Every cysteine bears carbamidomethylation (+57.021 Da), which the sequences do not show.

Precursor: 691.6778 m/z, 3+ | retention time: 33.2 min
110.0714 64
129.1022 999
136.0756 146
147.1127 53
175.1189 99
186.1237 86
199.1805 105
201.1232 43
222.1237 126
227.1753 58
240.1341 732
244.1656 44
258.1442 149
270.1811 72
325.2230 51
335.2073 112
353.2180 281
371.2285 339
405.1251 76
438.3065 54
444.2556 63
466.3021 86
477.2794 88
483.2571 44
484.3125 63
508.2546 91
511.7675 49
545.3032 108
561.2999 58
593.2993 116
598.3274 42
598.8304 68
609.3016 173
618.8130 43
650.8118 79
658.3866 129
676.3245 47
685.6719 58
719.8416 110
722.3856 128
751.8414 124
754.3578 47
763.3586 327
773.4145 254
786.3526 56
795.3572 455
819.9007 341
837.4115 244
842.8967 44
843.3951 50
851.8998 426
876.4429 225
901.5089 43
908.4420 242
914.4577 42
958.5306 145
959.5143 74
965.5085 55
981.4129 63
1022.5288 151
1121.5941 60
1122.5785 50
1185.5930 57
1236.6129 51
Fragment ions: 175.1189 (y1), 508.2546 (y4), 609.3016 (y5), 722.3856 (y6), 837.4115 (y7), 965.5085 (y8), 483.2571 (y8++), 1022.5288 (y9), 511.7675 (y9++), 1185.5930 (y10), 593.2993 (y10++), 650.8118 (y11++), 751.8414 (y13++), 795.3572 (y14++), 851.8998 (y15++), 908.4420 (y16++), 258.1442 (b2), 371.2285 (b3), 484.3125 (b4), 1236.6129 (b11), 618.8130 (b11++), 676.3245 (b12++), 876.4429 (b16++), 444.2556 (y4-CH4SO), 545.3032 (y5-CH4SO), 658.3866 (y6-CH4SO), 773.4145 (y7-CH4SO), 901.5089 (y8-CH4SO), 958.5306 (y9-CH4SO), 1121.5941 (y10-CH4SO), 561.2999 (y10-CH4SO++), 719.8416 (y13-CH4SO++), 763.3586 (y14-CH4SO++), 786.3526 (y14-H2O++), 819.9007 (y15-CH4SO++), 842.8967 (y15-H2O++), 843.3951 (y15-NH3++), 240.1341 (b2-H2O), 353.2180 (b3-H2O), 466.3021 (b4-H2O), 685.6719 (parent-H2O+++), 186.1237 (int GK), 199.1805 (int IL-CO), 201.1232 (int LS), 227.1753 (int IL), 405.1251 (int SSDD), 136.0756 (immonium Y)
Best match: EKILSSDDYGKDLTSVM(ox)R (0.99)
PTMs: oxidation on M17 | Elemental formula: C87H145N23O33S | Theoretical neutral mass: 2072.0096 Da | Mass error: +1.0 ppm | Matched intensity: 77% | Cleavages seen: 14 of 17 | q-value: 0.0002 | Protein match: Spectrin beta chain, non-erythrocytic 1 (SPTBN1, Q01082) | Position in protein: 658-675 | Organism: Homo sapiens | Precursor neutral mass: 2072.012 Da

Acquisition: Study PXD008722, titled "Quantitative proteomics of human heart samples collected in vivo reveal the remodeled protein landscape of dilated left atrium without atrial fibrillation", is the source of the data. The sample was obtained from Homo sapiens. Experimental condition: material: right atrium biopsy; clinical group: mitral valve regurgitation; fraction: 1. Peptides were generated by digestion with trypsin. MS/MS on Q Exactive, fragmentation by HCD.